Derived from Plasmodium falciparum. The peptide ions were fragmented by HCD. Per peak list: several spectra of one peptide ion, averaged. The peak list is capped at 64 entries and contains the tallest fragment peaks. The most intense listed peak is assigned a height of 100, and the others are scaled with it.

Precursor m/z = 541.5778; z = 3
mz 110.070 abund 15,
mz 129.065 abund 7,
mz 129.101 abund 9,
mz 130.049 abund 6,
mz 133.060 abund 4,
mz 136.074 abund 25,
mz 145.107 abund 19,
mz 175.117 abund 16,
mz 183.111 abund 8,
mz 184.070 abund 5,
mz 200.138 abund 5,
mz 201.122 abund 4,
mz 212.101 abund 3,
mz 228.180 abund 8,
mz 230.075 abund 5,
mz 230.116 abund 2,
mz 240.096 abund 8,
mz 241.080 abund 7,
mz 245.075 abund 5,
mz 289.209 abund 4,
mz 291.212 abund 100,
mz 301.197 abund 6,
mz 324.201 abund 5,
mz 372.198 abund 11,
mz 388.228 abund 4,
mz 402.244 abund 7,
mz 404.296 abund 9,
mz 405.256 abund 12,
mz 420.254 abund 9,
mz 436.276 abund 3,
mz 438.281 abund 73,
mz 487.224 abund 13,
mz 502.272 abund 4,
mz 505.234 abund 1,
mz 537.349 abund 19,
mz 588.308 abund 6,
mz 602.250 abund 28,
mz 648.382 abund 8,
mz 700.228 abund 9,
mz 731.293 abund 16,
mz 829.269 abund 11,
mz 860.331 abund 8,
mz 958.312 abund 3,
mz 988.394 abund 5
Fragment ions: {"y1+ +K(+144.10)": 291.212, "y2+ +F": 438.281, "y3+ +V": 537.349, "b5+": 700.228, "b6+ +E": 829.269, "b7+ +E": 958.312, "y4-NH3+": 648.382, "b3-H3PO4+": 372.198, "b4-H3PO4+": 487.224, "b5-H3PO4+": 602.250, "b6-H3PO4+": 731.293, "b7-H3PO4+": 860.331, "b8-H3PO4+": 988.394, "internal DE": 245.075, "whole tag": 145.107}
Best candidate: (+144.10)-SGT(+79.97)DDEEQVFK(+144.10)
Match confidence: low, 50%
Other candidates: (+144.10)-S(+79.97)GTDDEEQVFK(+144.10) - low, 45%
The fragments leave the site open.